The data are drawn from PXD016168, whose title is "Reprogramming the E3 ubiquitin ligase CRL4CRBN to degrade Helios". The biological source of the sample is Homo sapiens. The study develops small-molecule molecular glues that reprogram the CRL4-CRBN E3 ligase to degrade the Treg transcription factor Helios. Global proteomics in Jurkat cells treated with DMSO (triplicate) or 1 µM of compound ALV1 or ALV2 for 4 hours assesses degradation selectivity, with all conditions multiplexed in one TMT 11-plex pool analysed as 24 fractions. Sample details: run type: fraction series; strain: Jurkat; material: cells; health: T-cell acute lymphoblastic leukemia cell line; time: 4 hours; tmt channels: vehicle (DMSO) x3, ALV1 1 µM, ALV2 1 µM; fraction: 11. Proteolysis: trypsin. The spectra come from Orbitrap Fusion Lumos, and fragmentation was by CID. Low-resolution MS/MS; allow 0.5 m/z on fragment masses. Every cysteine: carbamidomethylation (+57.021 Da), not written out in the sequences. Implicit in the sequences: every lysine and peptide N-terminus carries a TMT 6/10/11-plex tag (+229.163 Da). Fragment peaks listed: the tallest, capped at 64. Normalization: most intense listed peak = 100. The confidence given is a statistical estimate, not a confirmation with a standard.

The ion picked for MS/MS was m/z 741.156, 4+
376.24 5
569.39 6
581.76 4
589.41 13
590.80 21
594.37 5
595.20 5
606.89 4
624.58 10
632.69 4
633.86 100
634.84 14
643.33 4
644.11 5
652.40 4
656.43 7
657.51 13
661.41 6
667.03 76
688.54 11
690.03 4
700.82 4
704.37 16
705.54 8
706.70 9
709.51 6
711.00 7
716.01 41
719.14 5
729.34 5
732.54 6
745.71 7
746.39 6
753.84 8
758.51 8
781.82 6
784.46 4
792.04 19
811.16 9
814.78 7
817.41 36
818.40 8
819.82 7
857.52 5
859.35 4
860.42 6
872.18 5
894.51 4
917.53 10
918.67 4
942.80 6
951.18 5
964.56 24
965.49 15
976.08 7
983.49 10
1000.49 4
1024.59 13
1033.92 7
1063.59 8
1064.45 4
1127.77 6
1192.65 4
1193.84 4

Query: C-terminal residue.
Arginine [R].

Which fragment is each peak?
589.41 = y5, 704.37 = y6 +D, 817.41 = y7 +L, 964.56 = y8 +F, 1063.59 = y9 +V, 1192.65 = y10 +E, 700.82 = y12++ +AH, 688.54 = y18+++, 656.43 = b4, 784.46 = b5 +Q, 590.80 = b14+++, 633.86 = b15+++ +E, 667.03 = b16+++ +V, 716.01 = b17+++ +F, 792.04 = b19+++ +LD, 705.54 = y6 isotope, 818.40 = y7 isotope, 965.49 = y8 isotope, 1064.45 = y9 isotope

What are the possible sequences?
  VQQAQDLDHIIAAHEVFLDTIISR 99%

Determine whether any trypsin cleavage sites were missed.
None present.

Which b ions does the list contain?
b4, b5, b14, b15, b16, b17 and b19.